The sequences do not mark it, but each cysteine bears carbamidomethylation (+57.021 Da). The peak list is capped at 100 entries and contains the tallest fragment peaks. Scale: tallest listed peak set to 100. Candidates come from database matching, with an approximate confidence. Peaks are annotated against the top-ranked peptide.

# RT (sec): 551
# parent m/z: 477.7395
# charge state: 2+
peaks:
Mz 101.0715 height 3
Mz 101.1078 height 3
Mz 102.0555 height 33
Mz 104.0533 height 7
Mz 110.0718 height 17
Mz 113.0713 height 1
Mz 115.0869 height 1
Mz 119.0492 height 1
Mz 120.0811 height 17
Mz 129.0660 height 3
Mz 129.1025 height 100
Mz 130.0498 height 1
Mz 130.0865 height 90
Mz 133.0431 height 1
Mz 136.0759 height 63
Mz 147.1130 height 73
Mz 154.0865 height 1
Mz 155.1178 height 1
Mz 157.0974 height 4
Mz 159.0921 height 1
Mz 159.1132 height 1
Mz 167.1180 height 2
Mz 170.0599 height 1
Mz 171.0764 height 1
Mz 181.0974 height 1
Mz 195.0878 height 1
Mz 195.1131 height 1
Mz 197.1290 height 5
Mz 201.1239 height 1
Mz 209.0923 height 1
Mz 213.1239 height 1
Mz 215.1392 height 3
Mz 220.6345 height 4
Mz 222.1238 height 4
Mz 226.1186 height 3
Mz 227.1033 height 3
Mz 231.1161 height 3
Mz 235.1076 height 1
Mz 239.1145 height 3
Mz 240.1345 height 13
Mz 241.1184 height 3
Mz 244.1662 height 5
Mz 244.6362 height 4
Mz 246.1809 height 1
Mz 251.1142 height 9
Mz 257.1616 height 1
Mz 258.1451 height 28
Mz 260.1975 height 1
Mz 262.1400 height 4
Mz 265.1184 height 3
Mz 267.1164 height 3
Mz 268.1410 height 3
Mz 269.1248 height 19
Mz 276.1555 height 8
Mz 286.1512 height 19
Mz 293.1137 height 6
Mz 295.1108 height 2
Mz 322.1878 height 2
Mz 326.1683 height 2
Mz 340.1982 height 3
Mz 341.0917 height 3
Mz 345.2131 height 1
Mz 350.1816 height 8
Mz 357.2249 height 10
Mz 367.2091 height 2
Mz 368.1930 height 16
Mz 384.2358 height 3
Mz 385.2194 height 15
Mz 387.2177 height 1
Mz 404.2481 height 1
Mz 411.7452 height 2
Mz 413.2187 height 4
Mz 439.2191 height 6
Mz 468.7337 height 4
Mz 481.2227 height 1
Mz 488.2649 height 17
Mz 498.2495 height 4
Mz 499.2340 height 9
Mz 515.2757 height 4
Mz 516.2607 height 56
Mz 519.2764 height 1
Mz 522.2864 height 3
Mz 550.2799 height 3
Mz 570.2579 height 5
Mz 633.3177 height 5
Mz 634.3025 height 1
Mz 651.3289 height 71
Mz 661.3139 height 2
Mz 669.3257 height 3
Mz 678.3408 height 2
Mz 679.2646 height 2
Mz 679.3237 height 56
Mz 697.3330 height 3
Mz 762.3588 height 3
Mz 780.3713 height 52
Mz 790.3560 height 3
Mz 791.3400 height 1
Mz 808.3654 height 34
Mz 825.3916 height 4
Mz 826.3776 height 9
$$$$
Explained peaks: y(1) at 147.1130, y(2) at 276.1555, y(3) at 439.2191, y(4) at 570.2579, y(5) at 669.3257, y(6)^2 at 413.2187, b(2) at 286.1512, b(3) at 385.2194, b(4) at 516.2607, b(5) at 679.3237, b(6) at 808.3654, y(1)-H2O at 129.1025, y(1)-NH3 at 130.0865, y(2)-H2O at 258.1451, b(2)-H2O at 268.1410, b(2)-NH3 at 269.1248, b(3)-H2O at 367.2091, b(3)-NH3 at 368.1930, b(4)-H2O at 498.2495, b(4)-NH3 at 499.2340, b(5)-H2O at 661.3139, b(6)-H2O at 790.3560, b(6)-NH3 at 791.3400, a(1) at 102.0555, a(3) at 357.2249, a(4) at 488.2649, a(5) at 651.3289, a(6) at 780.3713, precursor-H2O^2 at 468.7337, int VM at 231.1161, int YE-CO at 265.1184, int MY-CO at 267.1164, int YE at 293.1137, int MY at 295.1108, int RVM at 387.2177, int RVMY at 550.2799, K immonium at 101.1078, M immonium at 104.0533, Y immonium at 136.0759
First choice: ERVMYEK
Est. probability: 99%
Chemical formula: C41H67N11O13S
Calculated monoisotopic mass: 953.4641 Da
Explained intensity: 81%
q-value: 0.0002

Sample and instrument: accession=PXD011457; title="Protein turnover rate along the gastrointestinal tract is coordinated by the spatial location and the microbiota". Organism(s): Mus musculus. Experimental condition: treatment: germ-free. Proteins were subjected to digestion with trypsin. The method of fragmentation was HCD.